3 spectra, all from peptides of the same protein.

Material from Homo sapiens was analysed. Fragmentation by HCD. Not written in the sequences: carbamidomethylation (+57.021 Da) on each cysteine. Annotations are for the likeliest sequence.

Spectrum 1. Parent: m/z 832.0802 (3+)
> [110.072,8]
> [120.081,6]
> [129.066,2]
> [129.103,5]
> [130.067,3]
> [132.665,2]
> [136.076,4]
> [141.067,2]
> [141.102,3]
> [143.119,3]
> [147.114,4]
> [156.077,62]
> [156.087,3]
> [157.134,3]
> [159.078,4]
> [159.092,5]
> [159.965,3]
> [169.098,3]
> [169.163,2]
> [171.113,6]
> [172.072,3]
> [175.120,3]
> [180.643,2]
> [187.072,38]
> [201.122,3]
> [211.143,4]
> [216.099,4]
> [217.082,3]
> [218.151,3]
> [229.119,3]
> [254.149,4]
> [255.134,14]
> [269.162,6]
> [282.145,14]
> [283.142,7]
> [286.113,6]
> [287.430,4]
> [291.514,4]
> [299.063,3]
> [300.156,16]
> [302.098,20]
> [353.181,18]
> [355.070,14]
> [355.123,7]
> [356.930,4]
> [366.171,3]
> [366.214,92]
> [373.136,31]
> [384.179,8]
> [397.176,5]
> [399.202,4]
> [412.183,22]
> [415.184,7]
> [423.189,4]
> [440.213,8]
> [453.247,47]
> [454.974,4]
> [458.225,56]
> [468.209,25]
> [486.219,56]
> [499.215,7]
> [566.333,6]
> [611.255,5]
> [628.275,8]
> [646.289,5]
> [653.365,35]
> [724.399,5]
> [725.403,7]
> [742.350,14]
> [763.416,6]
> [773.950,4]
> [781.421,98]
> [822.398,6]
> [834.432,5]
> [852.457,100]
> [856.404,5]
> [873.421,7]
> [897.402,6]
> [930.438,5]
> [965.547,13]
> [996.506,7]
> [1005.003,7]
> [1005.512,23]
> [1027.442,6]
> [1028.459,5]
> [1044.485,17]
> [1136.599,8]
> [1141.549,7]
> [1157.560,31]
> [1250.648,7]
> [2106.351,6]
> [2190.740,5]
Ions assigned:
ion	m/z
y(1) +H	156.077
y(2) +L	269.162
y(3) +P	366.214
y(4) +S	453.247
y(5) +L	566.333
y(6) +S	653.365
y(7) +A	724.399
y(8) +G	781.421
y(9) +A	852.457
y(10) +L	965.547
y(12) +GN	1136.599
y(13) +N	1250.648
y(20)^2	1005.003
b(2) +AD	187.072
b(4) +EG	373.136
b(5) +L	486.219
b(9)	897.402
y(8)-H2O	763.416
y(20)-NH3^2	996.506
b(4)-H2O	355.123
b(5)-H2O	468.209
a(2)	159.078
a(5)	458.225
int. AG	129.066
int. PA-CO	141.102
int. GL-CO	143.119
int. PA	169.098
int. GL	171.113
int. NG	172.072
int. SL	201.122
int. LP	211.143
int. GAS	216.099
int. ES	217.082
int. EGL-H2O	282.145
int. PAN	283.142
int. NGN	286.113
int. EGL	300.156
int. DEG	302.098
int. LNGN	399.202
int. PANE	412.183
int. DEGL	415.184
int. PANES	499.215
immonium H	110.072
immonium F	120.081
Putative peptide: ADEGLPANESFLNGNLAGASLSPLH (prob. 99%)

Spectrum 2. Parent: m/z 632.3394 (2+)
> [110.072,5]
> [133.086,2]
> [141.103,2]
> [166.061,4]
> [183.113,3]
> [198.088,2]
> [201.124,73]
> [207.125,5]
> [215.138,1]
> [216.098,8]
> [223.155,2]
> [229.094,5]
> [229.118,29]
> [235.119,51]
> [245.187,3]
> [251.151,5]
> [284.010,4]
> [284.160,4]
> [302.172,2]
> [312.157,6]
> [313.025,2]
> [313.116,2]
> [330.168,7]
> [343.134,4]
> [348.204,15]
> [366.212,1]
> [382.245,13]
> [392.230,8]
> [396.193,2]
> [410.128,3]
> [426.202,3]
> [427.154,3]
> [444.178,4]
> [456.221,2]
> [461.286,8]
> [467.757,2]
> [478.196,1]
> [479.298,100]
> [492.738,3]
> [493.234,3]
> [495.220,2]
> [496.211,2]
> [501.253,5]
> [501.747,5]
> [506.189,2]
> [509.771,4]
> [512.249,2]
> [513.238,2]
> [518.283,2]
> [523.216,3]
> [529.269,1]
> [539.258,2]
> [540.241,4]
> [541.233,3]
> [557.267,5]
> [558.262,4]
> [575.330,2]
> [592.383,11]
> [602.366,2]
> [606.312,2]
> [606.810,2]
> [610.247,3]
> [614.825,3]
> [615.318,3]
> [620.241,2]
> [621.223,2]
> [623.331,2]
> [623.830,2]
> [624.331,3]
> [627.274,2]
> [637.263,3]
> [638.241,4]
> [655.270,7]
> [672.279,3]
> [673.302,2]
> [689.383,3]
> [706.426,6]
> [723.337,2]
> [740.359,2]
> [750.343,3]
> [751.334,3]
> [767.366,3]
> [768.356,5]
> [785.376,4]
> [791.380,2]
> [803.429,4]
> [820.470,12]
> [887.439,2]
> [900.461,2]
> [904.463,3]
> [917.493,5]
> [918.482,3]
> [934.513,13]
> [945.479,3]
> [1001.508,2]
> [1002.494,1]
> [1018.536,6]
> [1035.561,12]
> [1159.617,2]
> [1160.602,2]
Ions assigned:
ion	m/z
y(2) +LL	245.187
y(3) +H	382.245
y(4) +P	479.298
y(5) +I	592.383
y(6) +N	706.426
y(7) +N	820.470
y(8) +N	934.513
y(8)^2	467.757
y(9) +T	1035.561
y(9)^2	518.283
b(2) +DL	229.118
b(3) +T	330.168
b(7)	785.376
y(4)-H2O	461.286
y(8)-NH3	917.493
y(9)-NH3	1018.536
y(9)-NH3^2	509.771
b(3)-H2O	312.157
b(4)-H2O	426.202
b(5)-H2O	540.241
b(6)-NH3	655.270
b(7)-H2O	767.366
b(7)-NH3	768.356
a(2)	201.124
a(3)	302.172
p-H2O^2	623.331
p-NH3^2	623.830
int. TN-H2O	198.088
int. PH-CO	207.125
int. LT	215.138
int. TN	216.098
int. HL-CO	223.155
int. NN	229.094
int. PH	235.119
int. HL	251.151
int. NNN	343.134
int. IPH	348.204
int. NNNI	456.221
immonium H	110.072
p-NH3^2 13C	624.331
Putative peptide: DLTNNNIPHLL (prob. 99%)

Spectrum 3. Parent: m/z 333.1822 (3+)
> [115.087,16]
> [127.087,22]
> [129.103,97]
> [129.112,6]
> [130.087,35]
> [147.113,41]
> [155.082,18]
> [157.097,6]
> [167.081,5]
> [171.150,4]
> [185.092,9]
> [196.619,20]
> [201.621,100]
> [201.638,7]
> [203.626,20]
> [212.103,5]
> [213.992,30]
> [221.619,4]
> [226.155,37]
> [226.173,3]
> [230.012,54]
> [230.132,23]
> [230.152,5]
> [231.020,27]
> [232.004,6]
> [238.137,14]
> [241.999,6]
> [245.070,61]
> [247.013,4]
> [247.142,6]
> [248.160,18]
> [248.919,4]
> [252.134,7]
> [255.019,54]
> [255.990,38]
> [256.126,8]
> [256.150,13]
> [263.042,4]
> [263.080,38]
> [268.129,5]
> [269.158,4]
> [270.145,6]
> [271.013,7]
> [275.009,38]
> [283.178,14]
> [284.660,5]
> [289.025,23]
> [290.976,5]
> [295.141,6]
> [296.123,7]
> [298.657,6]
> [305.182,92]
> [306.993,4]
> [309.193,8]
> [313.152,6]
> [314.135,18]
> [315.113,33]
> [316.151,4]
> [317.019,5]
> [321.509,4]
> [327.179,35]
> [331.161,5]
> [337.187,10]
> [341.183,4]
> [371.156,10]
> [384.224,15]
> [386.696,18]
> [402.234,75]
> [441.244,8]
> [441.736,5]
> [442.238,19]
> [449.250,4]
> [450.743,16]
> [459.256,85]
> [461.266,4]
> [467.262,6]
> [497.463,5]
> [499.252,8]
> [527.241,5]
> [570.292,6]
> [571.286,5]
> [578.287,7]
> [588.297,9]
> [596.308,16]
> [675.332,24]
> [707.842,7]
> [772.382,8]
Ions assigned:
ion	m/z
y(1) +K	147.113
y(2) +T	248.160
y(3) +G	305.182
y(4) +P	402.234
y(4)^2	201.621
y(5) +G	459.256
y(5)^2	230.132
y(6) +E	588.297
y(7) +S	675.332
y(8) +P	772.382
y(8)^2	386.696
y(9)^2 +K	450.743
b(2) +PK	226.155
b(5)^2 +PSE	270.145
b(6) +G	596.308
b(6)^2	298.657
y(1)-H2O	129.103
y(1)-NH3	130.087
y(2)-H2O	230.152
y(4)-H2O	384.224
y(5)-H2O	441.244
y(5)-NH3^2	221.619
y(6)-H2O	570.292
y(9)-H2O^2	441.736
b(4)-H2O^2	196.619
p-H2O^3	327.179
int. GP-CO	127.087
int. GP	155.082
int. PS-CO	157.097
int. PS-H2O	167.081
int. PS	185.092
int. GPG	212.103
int. PSE-H2O	296.123
int. GPGT	313.152
int. PSE	314.135
int. PSEG	371.156
Putative peptide: PKPSEGPGTK (prob. 99%)

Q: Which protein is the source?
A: Cyclin-dependent kinase-like 5 (CDKL5, O76039).

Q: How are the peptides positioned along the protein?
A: ADEGLPANESFLNGNLAGASLSPLH (356-380), DLTNNNIPHLL (396-406), PKPSEGPGTK (423-432).

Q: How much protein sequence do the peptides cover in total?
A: They cover 46 of 960 residues (5%).